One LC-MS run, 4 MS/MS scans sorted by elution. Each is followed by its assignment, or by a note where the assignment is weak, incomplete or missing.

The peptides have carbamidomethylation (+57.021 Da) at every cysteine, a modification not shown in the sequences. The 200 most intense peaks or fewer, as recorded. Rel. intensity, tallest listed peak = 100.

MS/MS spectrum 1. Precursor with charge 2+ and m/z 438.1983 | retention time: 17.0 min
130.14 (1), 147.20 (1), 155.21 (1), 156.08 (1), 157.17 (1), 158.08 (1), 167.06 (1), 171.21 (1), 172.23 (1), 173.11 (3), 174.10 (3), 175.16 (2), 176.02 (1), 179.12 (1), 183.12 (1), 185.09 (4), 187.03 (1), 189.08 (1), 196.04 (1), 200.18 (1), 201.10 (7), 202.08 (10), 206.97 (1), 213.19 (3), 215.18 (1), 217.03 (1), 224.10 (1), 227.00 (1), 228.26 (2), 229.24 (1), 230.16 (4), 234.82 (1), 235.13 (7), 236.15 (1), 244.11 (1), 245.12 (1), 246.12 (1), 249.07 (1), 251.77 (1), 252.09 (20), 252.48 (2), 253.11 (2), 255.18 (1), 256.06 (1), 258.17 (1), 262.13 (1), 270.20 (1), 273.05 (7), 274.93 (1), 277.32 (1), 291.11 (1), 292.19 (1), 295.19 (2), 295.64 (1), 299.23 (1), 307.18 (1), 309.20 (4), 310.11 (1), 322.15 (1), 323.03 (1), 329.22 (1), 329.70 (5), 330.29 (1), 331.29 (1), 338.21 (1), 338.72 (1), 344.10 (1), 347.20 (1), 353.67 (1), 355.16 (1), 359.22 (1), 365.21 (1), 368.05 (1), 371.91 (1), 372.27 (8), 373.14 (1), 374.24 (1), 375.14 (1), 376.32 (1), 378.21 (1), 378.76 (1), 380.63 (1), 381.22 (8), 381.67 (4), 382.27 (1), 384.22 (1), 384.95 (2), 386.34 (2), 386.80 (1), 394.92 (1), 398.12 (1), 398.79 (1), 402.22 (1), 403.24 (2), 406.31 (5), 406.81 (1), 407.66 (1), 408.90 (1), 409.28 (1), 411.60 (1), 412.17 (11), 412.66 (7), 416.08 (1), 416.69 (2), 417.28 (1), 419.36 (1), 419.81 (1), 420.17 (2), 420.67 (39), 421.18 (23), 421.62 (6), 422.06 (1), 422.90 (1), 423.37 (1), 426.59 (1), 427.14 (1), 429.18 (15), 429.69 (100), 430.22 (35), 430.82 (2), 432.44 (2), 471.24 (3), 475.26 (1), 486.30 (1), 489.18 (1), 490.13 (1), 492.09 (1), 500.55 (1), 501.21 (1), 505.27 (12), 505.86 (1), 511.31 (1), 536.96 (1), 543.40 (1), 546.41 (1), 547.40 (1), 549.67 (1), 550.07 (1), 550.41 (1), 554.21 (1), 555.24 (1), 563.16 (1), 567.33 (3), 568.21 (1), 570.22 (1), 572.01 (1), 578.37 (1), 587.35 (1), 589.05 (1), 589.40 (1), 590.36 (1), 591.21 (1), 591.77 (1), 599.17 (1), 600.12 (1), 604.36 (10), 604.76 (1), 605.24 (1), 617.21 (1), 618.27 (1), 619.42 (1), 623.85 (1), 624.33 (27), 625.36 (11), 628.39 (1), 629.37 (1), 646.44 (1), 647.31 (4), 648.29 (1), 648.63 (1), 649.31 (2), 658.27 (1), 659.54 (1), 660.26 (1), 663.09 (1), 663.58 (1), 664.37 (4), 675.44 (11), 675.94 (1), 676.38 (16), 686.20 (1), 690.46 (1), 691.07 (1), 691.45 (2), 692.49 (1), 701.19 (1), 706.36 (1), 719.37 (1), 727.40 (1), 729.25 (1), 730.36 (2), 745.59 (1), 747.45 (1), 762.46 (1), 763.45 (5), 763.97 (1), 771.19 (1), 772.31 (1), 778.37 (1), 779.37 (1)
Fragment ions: 567.33 = y(4)+ | 624.33 = y(5)+ +G | 381.22 = y(6)++ +H | 252.09 = b(2)+ +NH | 309.20 = b(3)+ +G | 235.13 = b(2)-NH3+ | 412.17 = a(4)+ | 429.69 = prec-H2O++ | 568.21 = y(4)+ 13C | 625.36 = y(5)+ 13C
Assignment: NHGMNFR
Chance of being right: 75%
Precursor neutral mass: 874.382 Da

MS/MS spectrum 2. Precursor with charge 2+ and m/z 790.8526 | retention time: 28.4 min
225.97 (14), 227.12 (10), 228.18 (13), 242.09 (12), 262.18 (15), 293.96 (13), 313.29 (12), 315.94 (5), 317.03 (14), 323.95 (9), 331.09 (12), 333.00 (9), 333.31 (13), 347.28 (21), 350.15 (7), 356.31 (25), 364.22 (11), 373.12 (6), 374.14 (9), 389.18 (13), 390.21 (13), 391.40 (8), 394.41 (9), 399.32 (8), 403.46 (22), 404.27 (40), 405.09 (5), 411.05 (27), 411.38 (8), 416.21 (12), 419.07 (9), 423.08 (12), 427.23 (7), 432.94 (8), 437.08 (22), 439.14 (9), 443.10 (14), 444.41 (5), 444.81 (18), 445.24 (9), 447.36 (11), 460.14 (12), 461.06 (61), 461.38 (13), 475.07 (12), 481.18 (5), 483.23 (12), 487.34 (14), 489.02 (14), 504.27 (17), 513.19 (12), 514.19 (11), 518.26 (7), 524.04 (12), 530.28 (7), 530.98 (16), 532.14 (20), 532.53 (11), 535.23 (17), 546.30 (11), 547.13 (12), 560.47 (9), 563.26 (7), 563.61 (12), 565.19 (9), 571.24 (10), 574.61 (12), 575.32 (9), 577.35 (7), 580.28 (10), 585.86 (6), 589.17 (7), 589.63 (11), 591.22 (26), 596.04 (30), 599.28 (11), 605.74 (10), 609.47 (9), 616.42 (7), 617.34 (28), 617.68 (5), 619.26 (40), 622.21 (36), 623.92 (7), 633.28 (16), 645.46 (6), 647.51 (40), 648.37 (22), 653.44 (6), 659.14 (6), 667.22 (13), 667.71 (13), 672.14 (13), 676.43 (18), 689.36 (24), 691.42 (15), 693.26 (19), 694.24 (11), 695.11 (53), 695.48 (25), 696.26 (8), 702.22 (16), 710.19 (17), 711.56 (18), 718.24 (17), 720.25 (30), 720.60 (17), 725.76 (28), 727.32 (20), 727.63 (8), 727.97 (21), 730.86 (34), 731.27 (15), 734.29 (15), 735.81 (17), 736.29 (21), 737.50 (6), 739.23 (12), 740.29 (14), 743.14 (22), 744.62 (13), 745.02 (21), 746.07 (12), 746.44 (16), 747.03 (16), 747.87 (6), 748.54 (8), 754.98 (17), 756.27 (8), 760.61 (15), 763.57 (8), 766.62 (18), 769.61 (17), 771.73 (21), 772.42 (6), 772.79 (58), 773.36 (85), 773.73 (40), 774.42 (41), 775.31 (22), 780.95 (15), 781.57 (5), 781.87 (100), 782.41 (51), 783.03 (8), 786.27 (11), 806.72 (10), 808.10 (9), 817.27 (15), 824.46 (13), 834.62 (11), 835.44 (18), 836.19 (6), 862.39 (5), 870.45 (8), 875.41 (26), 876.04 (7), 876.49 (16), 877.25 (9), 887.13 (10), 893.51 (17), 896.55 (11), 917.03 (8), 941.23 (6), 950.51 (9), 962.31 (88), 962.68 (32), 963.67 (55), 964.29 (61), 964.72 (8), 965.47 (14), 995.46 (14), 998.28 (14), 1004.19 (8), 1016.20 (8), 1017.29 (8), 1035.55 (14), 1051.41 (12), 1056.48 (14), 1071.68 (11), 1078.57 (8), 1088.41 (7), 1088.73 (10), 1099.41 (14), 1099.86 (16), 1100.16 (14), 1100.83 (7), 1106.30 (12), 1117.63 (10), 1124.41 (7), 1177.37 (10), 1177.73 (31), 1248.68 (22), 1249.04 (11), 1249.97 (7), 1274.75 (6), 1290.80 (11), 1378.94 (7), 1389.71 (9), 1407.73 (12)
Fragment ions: 262.18 = y(2)+ +SR | 333.31 = y(3)+ +A | 404.27 = y(4)+ +A | 475.07 = y(5)+ +A | 546.30 = y(6)+ +A | 617.34 = y(7)+ +A | 746.44 = y(8)+ +E | 875.41 = y(9)+ +E | 962.31 = y(10)+ +S | 1099.41 = y(11)+ +H | 585.86 = y(12)++ +A | 411.05 = b(5)+ | 619.26 = b(7)+ +AH | 835.44 = b(9)+ +SE | 964.29 = b(10)+ +E | 1035.55 = b(11)+ +A | 1177.73 = b(13)+ +AA | 1248.68 = b(14)+ +A | 1088.41 = b(12)-H2O+ | 781.87 = prec-H2O++ | 405.09 = y(4)+ 13C
Assignment: (-17.03)-QQGGGAHSEEAAAAASR
Chance of being right: 99%
Bond coverage: 11 of 16
Precursor neutral mass: 1579.691 Da

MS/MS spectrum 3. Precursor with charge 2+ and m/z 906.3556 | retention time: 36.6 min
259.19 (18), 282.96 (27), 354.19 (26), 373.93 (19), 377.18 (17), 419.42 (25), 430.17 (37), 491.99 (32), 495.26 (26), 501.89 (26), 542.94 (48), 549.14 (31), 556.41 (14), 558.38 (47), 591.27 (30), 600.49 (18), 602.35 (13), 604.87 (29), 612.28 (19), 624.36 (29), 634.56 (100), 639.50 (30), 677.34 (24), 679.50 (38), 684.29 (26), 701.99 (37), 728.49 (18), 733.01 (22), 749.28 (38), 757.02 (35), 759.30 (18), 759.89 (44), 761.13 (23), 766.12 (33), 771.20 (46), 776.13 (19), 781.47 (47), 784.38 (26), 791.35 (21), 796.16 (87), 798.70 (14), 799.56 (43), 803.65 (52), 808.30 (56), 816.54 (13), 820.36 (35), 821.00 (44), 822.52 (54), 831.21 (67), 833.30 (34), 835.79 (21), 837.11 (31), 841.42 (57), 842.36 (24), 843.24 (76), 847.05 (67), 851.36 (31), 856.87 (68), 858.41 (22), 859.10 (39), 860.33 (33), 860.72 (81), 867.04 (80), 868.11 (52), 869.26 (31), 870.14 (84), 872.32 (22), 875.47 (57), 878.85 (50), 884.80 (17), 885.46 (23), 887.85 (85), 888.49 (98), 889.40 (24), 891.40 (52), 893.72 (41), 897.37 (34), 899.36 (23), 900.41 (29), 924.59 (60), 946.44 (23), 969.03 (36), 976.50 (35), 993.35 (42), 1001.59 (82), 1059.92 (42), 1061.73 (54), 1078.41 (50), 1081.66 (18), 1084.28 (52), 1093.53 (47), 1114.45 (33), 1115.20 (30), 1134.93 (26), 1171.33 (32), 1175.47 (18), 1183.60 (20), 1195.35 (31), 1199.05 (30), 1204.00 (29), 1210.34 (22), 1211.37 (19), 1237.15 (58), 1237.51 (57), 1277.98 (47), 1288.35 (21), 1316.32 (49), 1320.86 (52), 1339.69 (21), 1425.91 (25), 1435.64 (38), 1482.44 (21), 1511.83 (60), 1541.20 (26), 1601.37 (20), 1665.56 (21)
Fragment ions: 377.18 = y(3)+ +TEK | 491.99 = y(4)+ +D | 591.27 = y(5)+ +V | 1210.34 = y(10)+ | 1339.69 = y(11)+ +E | 820.36 = y(14)++ +KGD | 602.35 = b(6)+ | 1435.64 = b(13)+ | 1665.56 = b(15)+ +TE | 259.19 = y(2)-NH3+ | 282.96 = b(3)-H2O+ | 946.44 = b(9)-NH3+ | 897.37 = prec-H2O++ | 1211.37 = y(10)+ 13C
Assignment: GDKGDEDDMEEVDTEK
Chance of being right: 90%
Bond coverage: 7 of 15
Precursor neutral mass: 1810.697 Da

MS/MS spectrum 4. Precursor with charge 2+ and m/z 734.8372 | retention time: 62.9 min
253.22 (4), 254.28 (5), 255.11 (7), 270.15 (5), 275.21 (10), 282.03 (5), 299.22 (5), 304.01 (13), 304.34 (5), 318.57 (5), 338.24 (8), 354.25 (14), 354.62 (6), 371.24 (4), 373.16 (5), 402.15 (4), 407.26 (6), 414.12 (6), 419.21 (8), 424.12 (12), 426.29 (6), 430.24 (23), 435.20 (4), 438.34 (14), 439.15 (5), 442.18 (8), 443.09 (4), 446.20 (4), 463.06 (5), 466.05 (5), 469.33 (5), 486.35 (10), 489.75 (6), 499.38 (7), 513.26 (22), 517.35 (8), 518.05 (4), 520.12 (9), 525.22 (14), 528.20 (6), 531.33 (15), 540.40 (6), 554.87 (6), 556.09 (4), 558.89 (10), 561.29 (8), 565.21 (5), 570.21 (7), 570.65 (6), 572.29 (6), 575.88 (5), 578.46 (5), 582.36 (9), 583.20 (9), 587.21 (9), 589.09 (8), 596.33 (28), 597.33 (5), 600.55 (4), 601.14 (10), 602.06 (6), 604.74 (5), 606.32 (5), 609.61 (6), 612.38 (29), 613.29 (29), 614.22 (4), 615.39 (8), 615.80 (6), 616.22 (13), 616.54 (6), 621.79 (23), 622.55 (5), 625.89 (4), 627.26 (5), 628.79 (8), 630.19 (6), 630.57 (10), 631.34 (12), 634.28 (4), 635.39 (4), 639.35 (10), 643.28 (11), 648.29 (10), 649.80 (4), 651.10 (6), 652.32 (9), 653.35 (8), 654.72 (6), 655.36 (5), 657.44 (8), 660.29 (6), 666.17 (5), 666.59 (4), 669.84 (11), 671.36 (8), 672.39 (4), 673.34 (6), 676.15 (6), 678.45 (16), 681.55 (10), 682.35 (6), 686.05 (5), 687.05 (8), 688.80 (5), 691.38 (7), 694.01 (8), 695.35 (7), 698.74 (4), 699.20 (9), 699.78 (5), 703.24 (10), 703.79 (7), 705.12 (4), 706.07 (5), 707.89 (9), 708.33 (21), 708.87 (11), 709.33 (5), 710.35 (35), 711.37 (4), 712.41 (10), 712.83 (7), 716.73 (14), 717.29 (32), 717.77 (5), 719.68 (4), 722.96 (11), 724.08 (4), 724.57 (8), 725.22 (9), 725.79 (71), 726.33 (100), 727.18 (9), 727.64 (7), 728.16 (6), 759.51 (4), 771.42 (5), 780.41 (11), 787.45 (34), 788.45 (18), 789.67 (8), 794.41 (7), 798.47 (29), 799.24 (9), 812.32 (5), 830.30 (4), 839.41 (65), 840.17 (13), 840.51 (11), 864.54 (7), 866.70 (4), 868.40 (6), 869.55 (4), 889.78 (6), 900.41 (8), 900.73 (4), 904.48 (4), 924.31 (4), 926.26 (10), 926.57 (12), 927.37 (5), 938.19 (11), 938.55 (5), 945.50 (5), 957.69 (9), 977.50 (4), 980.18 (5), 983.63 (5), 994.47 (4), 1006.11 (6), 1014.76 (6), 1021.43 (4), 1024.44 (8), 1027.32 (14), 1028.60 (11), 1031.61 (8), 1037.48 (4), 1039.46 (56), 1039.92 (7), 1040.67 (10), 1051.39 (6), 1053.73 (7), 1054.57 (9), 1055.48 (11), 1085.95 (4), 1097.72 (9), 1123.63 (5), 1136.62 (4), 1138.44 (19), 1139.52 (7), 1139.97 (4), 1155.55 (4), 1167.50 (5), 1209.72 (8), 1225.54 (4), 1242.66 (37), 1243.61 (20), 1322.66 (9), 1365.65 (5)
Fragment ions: 419.21 = y(3)+ +DER | 582.36 = y(4)+ +Y | 710.35 = y(5)+ +Q | 839.41 = y(6)+ +E | 1039.46 = y(8)+ +TV | 1138.44 = y(9)+ +V | 430.24 = b(5)+ | 531.33 = b(6)+ +T | 565.21 = y(4)-NH3+ | 1322.66 = y(11)-H2O+ | 513.26 = b(6)-H2O+ | 612.38 = b(7)-H2O+ | 726.33 = prec-H2O++ | 711.37 = y(5)+ 13C | 1139.52 = y(9)+ 13C
Assignment: GAAMVTVEQYDER
Chance of being right: 99%
Bond coverage: 7 of 12
Precursor neutral mass: 1467.660 Da

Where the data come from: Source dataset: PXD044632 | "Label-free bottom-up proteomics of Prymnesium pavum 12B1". Species of origin: Prymnesium parvum. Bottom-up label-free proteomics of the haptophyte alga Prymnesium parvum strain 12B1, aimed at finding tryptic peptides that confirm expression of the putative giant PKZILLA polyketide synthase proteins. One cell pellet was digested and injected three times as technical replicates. Lyophilized cells lysed in urea/SDS buffer, sonicated, reduced (DTT), alkylated (IAA), trypsin digested; nanoLC C18 (150 mm) 183-min gradient, Orbitrap Fusion positive mode, data-dependent HCD with ion-trap MS2. Conditions of this sample: strain: 12B1; material: lyophilized cell pellet; extract: tryptic peptides (urea/SDS lysate). Protein digestion was performed with trypsin. Setup: Orbitrap Fusion, CID. The fragment scans are low resolution (about ±0.5 m/z).